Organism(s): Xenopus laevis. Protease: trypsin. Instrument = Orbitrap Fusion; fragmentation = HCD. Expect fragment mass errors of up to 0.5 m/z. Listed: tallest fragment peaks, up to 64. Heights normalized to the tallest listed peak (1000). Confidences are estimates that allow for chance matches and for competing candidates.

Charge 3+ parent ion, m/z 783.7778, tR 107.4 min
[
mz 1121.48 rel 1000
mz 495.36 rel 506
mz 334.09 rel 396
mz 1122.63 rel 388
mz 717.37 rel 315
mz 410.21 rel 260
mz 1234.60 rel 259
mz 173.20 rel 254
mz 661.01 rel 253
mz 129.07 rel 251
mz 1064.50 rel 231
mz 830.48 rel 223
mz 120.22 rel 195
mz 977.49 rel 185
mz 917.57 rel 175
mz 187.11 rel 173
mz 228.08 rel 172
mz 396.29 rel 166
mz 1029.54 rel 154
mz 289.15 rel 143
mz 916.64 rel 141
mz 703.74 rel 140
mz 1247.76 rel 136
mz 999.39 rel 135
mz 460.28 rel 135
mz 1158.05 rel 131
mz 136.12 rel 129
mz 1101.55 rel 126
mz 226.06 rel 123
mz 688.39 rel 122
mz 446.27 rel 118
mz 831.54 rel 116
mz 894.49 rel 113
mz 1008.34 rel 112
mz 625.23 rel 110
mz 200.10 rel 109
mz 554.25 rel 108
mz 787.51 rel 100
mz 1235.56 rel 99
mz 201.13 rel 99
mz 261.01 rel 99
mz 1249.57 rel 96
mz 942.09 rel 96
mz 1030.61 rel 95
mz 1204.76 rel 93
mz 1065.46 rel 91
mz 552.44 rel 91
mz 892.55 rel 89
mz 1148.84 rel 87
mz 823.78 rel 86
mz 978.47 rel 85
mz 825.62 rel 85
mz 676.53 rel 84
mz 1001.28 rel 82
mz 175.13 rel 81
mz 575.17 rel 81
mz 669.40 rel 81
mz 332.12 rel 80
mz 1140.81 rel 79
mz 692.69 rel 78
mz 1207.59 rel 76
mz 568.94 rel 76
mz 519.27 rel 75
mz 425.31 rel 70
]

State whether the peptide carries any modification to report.
No modifications to list.

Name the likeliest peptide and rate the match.
INDKNPHVAIFALEVLESIVK
Estimated confidence: very high
Other possibilities: none

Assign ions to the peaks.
[(495.36, "b9++"), (717.37, "b13++"), (410.21, "b7++"), (661.01, "b12++"), (129.07, "y1-H2O+"), (120.22, "imm. F"), (228.08, "b2+"), (1029.54, "y9+"), (916.64, "y8+"), (1247.76, "y11+"), (688.39, "y6+"), (446.27, "y4+"), (625.23, "b11++"), (200.10, "a2+"), (787.51, "y7+"), (1249.57, "b11+"), (1030.61, "y9+ 13C"), (575.17, "y5+")]

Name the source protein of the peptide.
Hepatocyte growth factor-regulated tyrosine kinase substrate (hgs.L, Q7ZX24), residues 53 to 73 (other genes whose proteins hold it: 1).